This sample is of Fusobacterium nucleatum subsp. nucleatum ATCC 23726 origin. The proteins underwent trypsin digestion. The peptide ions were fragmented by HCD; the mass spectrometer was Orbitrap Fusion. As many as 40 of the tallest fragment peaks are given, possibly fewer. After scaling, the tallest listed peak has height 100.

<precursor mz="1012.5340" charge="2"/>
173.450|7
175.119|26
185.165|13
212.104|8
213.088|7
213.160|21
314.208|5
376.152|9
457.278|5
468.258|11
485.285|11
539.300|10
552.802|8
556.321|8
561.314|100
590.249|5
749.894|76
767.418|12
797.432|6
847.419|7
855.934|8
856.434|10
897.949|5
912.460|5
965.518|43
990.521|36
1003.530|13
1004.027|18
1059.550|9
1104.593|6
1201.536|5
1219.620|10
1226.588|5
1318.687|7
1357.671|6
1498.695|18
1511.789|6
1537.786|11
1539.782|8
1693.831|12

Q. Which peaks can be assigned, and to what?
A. {"175.119": "y1", "485.285": "y4", "556.321": "y5", "767.418": "y7", "965.518": "y9", "561.314": "y10(2+)", "749.894": "y13(2+)", "855.934": "y15(2+)", "213.160": "b2", "314.208": "b3", "1059.550": "b9", "1539.782": "b14", "468.258": "y4-NH3", "539.300": "y5-NH3", "1104.593": "y10-NH3", "552.802": "y10-NH3(2+)", "1219.620": "y11-NH3", "1318.687": "y12-NH3", "1693.831": "y15-NH3", "847.419": "y15-NH3(2+)", "897.949": "y16-NH3(2+)", "185.165": "a2", "1511.789": "a14", "1003.530": "precursor-H2O(2+)", "1004.027": "precursor-NH3(2+)", "212.104": "internal PN", "213.088": "internal PD", "376.152": "internal PDY", "590.249": "internal PDYVD", "856.434": "y15(2+) 13C"}

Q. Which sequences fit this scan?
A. VLTPDYVDRPTPNAPNVR (0.99)

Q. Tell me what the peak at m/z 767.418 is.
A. m/z 767.418 is labelled y7, which refers to the last 7 residues (PNAPNVR), charge 1+.

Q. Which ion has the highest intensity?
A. m/z 561.314 is identified as y10(2+), representing the last 10 residues (RPTPNAPNVR), charge 2+.